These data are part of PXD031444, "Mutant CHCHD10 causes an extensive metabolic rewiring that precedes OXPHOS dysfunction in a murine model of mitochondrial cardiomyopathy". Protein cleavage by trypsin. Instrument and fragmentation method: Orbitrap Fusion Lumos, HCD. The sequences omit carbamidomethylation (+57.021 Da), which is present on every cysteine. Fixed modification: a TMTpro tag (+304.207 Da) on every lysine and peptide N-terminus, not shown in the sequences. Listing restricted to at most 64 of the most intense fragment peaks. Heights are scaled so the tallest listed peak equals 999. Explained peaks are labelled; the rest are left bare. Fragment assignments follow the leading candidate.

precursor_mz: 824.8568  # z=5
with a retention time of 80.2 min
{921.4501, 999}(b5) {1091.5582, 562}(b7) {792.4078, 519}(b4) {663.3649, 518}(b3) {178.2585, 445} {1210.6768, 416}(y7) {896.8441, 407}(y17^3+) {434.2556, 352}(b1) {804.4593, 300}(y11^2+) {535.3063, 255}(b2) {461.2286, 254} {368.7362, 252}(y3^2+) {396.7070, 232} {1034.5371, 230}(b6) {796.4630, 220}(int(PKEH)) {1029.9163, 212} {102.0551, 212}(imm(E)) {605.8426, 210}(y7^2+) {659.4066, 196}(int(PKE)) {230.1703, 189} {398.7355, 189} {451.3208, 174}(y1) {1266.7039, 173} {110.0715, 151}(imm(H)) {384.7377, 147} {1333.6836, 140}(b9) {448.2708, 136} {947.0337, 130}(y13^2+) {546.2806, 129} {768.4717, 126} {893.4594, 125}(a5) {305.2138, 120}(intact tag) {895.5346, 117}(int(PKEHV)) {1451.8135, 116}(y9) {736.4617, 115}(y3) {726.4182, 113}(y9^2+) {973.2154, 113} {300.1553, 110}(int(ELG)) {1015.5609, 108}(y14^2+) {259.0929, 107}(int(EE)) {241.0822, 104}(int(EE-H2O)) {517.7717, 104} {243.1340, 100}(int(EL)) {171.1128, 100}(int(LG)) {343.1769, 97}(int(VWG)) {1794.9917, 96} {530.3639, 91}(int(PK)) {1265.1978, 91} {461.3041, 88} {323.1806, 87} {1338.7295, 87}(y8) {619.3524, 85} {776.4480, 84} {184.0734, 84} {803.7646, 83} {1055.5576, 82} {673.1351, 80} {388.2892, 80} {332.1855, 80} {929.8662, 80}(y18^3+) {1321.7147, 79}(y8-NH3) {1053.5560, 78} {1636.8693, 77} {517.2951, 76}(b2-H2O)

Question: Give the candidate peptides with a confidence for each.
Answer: ETQEELGLEVPKEHVWGVLQPVYDREK
Match probability: 0.99

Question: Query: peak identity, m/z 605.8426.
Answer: m/z 605.8426 is y7^2+: the last 7 residues (PVYDREK), charge 2+.